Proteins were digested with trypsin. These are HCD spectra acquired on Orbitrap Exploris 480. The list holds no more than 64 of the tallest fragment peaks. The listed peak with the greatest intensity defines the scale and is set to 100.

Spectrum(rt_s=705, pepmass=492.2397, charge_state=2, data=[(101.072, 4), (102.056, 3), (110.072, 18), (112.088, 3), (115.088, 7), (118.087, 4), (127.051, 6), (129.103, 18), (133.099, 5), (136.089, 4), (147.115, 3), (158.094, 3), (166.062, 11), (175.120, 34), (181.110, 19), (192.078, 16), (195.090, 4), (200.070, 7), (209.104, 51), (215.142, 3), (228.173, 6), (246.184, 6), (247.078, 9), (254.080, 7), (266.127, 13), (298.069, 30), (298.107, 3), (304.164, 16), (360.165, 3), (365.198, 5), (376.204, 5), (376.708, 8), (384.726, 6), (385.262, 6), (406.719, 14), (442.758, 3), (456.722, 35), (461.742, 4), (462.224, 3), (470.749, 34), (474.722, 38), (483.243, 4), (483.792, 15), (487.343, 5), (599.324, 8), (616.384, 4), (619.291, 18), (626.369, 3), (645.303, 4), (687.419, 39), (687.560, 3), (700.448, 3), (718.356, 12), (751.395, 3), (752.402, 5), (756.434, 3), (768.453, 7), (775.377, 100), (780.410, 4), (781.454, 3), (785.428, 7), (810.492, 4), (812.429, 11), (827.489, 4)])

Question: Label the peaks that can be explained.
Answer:
imm(E)	102.06
imm(H)	110.07
imm(R-NH3)	112.09
y(1)-NH3+	158.09
y(1)+	175.12
a(2)+	181.11
int. HG	195.09
b(2)+	209.10
b(3)+	266.13
y(2)+	304.16
b(4)+	365.20
y(7)++	456.72
parent-H2O++	483.24
y(4)+	619.29
y(5)+	718.36
y(6)+	775.38

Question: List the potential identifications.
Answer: {"AHGVWEER": "99%"}

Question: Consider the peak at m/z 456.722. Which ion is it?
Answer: Assignment for m/z 456.722: y(7)++, i.e. the last 7 residues (HGVWEER), charge 2+.